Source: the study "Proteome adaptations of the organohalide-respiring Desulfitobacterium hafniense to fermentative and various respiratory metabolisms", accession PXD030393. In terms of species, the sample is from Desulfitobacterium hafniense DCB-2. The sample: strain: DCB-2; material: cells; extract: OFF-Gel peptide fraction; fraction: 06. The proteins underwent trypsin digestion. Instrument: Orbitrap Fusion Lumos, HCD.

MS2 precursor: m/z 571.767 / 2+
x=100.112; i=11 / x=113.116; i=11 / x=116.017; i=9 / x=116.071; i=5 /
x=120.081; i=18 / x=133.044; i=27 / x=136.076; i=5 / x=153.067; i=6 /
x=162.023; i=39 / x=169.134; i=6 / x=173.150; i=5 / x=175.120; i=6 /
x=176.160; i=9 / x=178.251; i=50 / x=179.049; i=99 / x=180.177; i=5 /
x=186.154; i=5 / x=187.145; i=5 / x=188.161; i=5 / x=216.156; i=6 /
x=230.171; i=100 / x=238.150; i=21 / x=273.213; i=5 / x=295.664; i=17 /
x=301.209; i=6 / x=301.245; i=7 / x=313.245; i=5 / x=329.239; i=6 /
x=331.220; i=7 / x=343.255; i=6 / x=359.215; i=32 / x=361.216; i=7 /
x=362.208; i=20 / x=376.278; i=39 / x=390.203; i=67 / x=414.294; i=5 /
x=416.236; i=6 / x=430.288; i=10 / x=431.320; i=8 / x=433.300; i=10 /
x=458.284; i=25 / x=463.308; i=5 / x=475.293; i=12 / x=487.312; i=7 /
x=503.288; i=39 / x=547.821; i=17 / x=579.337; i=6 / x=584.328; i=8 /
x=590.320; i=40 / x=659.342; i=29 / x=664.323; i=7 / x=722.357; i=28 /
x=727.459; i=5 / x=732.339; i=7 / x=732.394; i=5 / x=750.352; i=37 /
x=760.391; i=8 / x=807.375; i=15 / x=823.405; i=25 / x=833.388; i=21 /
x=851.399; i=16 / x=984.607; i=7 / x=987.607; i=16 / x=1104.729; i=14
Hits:
#1 [TMT6plex]-C[Carbamidomethyl]ISC[Carbamidomethyl]TLC[Carbamidomethyl] (0.99)
Calculated mass: 1141.5133 Da
Matched intensity: 48%
Backbone bonds with an ion: 6 of 6
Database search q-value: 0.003
Species: Desulfitobacterium hafniense
Neutral mass: 1141.519 Da
Peak annotations: C(cam) immonium 133.044; y1 179.049; tag ion 230.171; a1 362.208; b1 390.203; a2 475.293; b2 503.288; b3 590.320; a4 722.357; b4-H2O 732.339; b4 750.352; a5 823.405; b5-H2O 833.388; b5 851.399